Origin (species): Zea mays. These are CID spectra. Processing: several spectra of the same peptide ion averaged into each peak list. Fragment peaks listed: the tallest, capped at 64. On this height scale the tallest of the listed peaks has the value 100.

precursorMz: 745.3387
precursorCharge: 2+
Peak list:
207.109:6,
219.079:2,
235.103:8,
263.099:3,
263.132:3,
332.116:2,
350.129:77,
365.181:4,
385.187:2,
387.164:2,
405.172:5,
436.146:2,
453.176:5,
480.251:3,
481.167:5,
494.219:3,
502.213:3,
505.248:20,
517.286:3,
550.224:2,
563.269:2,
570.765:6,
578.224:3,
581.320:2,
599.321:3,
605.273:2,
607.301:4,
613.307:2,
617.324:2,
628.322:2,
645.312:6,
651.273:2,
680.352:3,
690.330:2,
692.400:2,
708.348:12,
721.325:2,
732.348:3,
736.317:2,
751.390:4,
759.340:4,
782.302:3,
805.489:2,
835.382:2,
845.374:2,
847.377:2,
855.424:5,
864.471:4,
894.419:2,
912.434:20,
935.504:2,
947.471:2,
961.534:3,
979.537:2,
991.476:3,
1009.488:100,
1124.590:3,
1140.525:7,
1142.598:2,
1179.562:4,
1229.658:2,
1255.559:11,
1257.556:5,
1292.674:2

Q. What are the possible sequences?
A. SFDMPGFTLESMK
Assignment confidence: high, 99%
Competing matches: none close

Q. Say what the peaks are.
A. a2 207.109 | int. SM 219.079 | b2 235.103 | int. FD 263.099 | b3-H2O 332.116 | b3 350.129 | y3 365.181 | a4 453.176 | b4 481.167 | y4 494.219 | y9(2+) 505.248 | a5 550.224 | y10(2+) 570.765 | b5 578.224 | y5 607.301 | int. PGFTLE 645.312 | y6-H2O 690.330 | y6 708.348 | parent-H2O(2+) 736.317 | b7 782.302 | y7 855.424 | y8-H2O 894.419 | y8 912.434 | y9-H2O 991.476 | y9 1009.488 | y10 1140.525 | y11 1255.559

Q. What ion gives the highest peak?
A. m/z: 1009.488 | Ion: y9 | Description: the last 9 residues (PGFTLESMK), charge 1+

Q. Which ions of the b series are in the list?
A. b2, b3, b4, b5 and b7.

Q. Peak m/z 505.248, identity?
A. mz=505.248; ion=y9(2+); description=the last 9 residues (PGFTLESMK), charge 2+